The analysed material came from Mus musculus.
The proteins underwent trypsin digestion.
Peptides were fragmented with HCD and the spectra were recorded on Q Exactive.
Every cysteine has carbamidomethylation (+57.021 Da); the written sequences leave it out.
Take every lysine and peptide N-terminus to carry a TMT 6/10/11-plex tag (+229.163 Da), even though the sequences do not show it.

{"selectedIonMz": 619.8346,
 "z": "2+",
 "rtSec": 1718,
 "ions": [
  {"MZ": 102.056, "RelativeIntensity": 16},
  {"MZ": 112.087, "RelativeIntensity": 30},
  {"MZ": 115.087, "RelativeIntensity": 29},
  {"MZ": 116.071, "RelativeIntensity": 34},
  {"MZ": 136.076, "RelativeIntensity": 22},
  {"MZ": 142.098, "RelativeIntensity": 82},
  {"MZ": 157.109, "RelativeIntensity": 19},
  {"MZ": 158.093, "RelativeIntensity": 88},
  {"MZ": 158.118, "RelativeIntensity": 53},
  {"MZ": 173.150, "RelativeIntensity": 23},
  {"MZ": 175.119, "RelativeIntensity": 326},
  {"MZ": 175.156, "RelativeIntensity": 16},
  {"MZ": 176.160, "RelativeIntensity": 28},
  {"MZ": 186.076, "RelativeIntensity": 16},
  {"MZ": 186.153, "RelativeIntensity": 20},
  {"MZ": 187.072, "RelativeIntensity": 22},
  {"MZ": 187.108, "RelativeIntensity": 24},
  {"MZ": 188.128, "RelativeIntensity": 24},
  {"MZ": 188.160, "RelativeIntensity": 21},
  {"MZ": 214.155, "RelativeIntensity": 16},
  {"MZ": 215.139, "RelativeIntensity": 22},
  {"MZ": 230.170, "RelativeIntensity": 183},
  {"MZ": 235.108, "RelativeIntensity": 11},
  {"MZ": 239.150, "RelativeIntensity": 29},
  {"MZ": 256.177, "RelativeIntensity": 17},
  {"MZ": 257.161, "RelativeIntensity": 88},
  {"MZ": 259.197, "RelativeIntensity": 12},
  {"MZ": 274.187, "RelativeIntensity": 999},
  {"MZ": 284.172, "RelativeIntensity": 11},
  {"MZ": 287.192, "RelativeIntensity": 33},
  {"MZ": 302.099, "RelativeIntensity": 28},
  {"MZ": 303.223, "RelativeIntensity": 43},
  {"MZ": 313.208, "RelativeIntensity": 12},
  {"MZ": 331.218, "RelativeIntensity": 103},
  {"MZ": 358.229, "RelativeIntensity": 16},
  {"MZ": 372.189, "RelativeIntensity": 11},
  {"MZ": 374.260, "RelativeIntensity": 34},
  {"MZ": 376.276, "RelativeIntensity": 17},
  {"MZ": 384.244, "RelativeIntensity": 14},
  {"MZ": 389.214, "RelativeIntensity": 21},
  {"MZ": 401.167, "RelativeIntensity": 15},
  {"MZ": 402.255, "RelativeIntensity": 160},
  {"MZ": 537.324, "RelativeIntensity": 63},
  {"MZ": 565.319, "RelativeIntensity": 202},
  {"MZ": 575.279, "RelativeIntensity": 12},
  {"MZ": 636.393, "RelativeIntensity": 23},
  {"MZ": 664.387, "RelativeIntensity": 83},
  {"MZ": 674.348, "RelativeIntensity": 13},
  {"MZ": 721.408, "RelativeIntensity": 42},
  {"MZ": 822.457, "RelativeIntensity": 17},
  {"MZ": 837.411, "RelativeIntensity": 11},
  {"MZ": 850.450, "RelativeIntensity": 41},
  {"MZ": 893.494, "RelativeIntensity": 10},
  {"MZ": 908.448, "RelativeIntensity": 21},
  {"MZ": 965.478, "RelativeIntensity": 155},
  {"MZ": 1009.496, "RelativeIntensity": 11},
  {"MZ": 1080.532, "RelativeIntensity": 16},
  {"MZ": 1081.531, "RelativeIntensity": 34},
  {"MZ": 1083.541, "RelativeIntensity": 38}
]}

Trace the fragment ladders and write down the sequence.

Precursor m/z = 619.8346, charge = 2+, neutral mass = 1237.655 Da.

y series, C-terminal residue first, counted from water plus a proton (19.018):
y1 175.119: +156.101 = R
y2 274.187: +99.068 = V
y3 389.214: +115.027 = maybe D
y? 575.279: +186.065 = a gap (could be W, or A + D, or E + G, in either order)
y? 674.348: +99.069 = V
y? 837.411: +163.063 = Y
y? 908.448: +71.037 = A
MH+ minus the last y ion: 330.21 = T with the terminal +229.16

b fragments, read from the N-terminus, starting with one proton (1.007):
b1 331.218: +330.211 = T with the terminal +229.16
b2 402.255: +71.037 = A
b3 565.319: +163.064 = Y
b4 664.387: +99.068 = V
b5 721.408: +57.021 = G
b6 850.450: +129.042 = E
b7 965.478: +115.028 = maybe D
Taking water and the last b ion from MH+ leaves 255.17 = a gap (could be R + V, in either order)

What the steps support is TAYVGE{115.028}VR; they leave the rest open.

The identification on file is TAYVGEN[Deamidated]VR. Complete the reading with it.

N[Deamidated] accounts for the 115.028 gap (calc. 115.027).
The whole peptide comes to 1237.651 Da, against 1237.655 measured.

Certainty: 0.99
Ions assigned: y2 (274.19), y1 (175.12), b3 (565.32), whole tag (230.17), b2 (402.26), b7 (965.48), b1 (331.22), y1-17 (158.09), y2-17 (257.16), b4 (664.39), a3 (537.32), a1 (303.22), b5 (721.41), b6 (850.45), a2 (374.26), immonium R-17 (112.09), internal-GEN[Deamidated] (302.10), a4 (636.39), internal-GE (187.07), immonium Y (136.08), y3 (389.21), y8 (908.45), y1-18 (157.11), y2-18 (256.18), a6 (822.46), immonium E (102.06), internal-VGEN[Deamidated] (401.17), b2-18 (384.24), y6 (674.35), y5 (575.28), y7 (837.41), internal-AY (235.11), y3-17 (372.19)